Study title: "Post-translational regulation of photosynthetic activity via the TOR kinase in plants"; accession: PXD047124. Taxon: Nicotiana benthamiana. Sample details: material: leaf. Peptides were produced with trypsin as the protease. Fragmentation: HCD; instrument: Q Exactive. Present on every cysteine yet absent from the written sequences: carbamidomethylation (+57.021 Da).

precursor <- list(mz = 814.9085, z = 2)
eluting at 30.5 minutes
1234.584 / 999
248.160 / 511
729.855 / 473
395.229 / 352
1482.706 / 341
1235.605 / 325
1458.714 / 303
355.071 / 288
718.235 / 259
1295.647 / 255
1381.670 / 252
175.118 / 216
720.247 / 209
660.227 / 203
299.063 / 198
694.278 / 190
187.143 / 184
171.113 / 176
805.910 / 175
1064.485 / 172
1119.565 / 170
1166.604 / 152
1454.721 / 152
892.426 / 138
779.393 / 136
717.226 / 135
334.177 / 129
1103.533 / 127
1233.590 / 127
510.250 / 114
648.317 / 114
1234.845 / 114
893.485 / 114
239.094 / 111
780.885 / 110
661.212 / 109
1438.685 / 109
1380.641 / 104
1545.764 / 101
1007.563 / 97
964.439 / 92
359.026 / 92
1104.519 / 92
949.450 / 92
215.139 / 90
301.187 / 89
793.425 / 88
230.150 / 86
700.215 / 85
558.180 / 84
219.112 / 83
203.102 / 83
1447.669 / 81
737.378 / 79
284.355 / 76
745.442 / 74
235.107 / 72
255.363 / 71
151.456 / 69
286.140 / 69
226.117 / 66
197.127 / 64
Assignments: 248.160: y2+; 395.229: y3+; 510.250: y4+; 737.378: y7+; 893.485: y8+; 1166.604: y10+; 1295.647: y11+; 648.317: y11++; 1458.714: y12+; 729.855: y12++; 779.393: y13++; 171.113: b2+; 334.177: b3+; 892.426: b7+; 949.450: b8+; 1119.565: b10+; 1234.584: b11+; 1381.670: b12+; 1482.706: b13+; 230.150: y2-H2O+; 805.910: p-H2O++; 286.140: internal GLD
Sequence: AVYECLRGGLDFTK
Confidence: confident
Modifications: only the fixed ones | Calculated mass: 1627.8028 Da | Mass error: -0.2 ppm | Matched intensity: 51% | Bonds covered: 11 of 13 | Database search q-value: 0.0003